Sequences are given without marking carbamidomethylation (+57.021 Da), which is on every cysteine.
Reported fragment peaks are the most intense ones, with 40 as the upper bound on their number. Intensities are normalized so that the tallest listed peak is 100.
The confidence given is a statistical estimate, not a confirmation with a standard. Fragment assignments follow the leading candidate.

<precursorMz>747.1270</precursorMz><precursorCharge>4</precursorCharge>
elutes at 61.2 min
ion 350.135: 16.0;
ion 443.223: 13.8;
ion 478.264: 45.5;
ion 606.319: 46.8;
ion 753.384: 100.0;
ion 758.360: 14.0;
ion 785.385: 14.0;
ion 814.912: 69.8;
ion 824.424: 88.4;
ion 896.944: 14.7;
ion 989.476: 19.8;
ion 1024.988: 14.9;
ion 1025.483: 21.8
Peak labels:
  753.384 y6
  824.424 y7
  814.912 b16^2+
  606.319 y5
  478.264 y4
  1025.483 b20^2+ iso1
  989.476 b19^2+
  350.135 int. YAD
  1024.988 b20^2+
  785.385 b8
  443.223 b5
Interpretation: AKGDAGVWKLPDGDAFYADALAFQTTTR
Posterior probability: 0.90
Mods: none
Precursor mass error: +4.0 ppm
Matched intensity: 94%
Organism: Caulobacter vibrioides
Observed mass: 2984.479 Da

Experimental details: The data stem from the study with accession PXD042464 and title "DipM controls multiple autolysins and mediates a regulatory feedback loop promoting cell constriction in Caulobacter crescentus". Sampled organism(s): Caulobacter vibrioides. The study maps protein interaction partners of the cell-division regulator DipM and its autolysin targets in Caulobacter crescentus by crosslinking co-immunoprecipitation and mass spectrometry. These runs belong to the SdpA-FLAG bait experiment, in which the FLAG-tagged lytic transglycosylase SdpA is compared with an untagged SdpA control strain. Sample conditions: strain: NA1000 derivative; material: cells; extract: anti-FLAG co-immunoprecipitation after formaldehyde crosslinking. Digestion was done with trypsin. Instrument: Q Exactive Plus (fragmentation by HCD).